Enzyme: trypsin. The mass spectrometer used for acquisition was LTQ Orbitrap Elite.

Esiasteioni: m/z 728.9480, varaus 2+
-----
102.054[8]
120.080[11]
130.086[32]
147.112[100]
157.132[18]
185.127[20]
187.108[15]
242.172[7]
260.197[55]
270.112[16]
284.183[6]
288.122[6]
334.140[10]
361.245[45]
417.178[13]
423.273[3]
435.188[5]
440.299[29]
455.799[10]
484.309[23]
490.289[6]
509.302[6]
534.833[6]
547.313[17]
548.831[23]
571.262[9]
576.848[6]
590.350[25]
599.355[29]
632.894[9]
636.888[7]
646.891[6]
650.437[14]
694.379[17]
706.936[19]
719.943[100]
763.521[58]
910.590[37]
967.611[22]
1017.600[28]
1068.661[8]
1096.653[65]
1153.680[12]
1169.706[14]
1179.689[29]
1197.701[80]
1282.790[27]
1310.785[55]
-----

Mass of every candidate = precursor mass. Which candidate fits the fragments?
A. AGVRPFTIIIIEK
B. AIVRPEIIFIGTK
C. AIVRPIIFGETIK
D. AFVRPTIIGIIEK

AIVRPIIFGETIK, listed as C. Count of matched b and y ions: 4 for A, 7 for B, 22 for C and 4 for D.

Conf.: 99%
Assignments: y1 +K at 147.11, y2 +I at 260.20, y3 +T at 361.25, y4 +E at 490.29, y5 +G at 547.31, y6 +F at 694.38, y9 +PII at 1017.60, y9(2+) at 509.30, y11(2+) +VR at 636.89, b2 +AI at 185.13, b4 +VR at 440.30, b6 +PI at 650.44, b7 +I at 763.52, b8 +F at 910.59, b8(2+) at 455.80, b9 +G at 967.61, b9(2+) at 484.31, b10 +E at 1096.65, b10(2+) at 548.83, b11 +T at 1197.70, b11(2+) at 599.36, b12 +I at 1310.79, y1-NH3 at 130.09, b4-NH3 at 423.27, b11-H2O at 1179.69, b11-H2O(2+) at 590.35, b12-H2O(2+) at 646.89, a2 at 157.13, a10 at 1068.66, a11 at 1169.71, a12 at 1282.79, precursor-H2O(2+) at 719.94, internal GET at 288.12, internal FGE at 334.14, internal FGET at 435.19, imm(E) at 102.05, imm(F) at 120.08